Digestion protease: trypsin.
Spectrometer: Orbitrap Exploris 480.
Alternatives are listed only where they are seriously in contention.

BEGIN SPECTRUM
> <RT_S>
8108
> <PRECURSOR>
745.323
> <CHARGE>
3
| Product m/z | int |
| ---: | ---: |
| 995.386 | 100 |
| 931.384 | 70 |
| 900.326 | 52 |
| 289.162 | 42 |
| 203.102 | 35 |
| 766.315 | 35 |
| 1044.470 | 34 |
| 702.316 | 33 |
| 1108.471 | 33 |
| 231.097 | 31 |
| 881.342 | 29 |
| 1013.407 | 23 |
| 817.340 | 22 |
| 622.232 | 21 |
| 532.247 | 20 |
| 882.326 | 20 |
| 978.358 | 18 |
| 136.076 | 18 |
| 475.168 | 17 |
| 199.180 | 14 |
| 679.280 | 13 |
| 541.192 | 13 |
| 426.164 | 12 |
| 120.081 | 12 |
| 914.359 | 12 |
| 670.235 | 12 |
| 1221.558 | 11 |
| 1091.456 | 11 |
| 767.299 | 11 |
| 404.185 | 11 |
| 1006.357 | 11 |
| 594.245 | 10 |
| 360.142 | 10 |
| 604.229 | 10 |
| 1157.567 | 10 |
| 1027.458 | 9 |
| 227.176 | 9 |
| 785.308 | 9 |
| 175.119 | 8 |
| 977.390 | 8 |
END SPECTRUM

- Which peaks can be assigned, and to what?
  imm(F) 120.081 | imm(Y) 136.076 | y1 175.119 | IL-CO internal 199.180 | a2 203.102 | IL internal 227.176 | b2 231.097 | y2 289.162 | b3 360.142 | y3 404.185 | DFY internal 426.164 | b4 475.168 | y4 532.247 | DFYD internal 541.192 | a5 594.245 | b5-H2O 604.229 | b5 622.232 | y5 679.280 | y6-CH4SO 702.316 | y6 766.315 | b6 785.308 | y7-CH4SO 817.340 | y7 881.342 | b7 900.326 | y8-CH4SO 931.384 | y8-NH3 978.358 | y8 995.386 | b8 1013.407 | y9-CH4SO 1044.470 | y9 1108.471 | y10 1221.558

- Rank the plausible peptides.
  {"TEEDFYDILINDSM(ox)QDNR": "confident"}

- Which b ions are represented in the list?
  b2, b3, b4, b5, b6, b7 and b8.

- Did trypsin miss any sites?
  No missed cleavages.

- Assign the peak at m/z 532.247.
  m/z 532.247 is identified as y4, representing the last 4 residues (QDNR), charge 1+.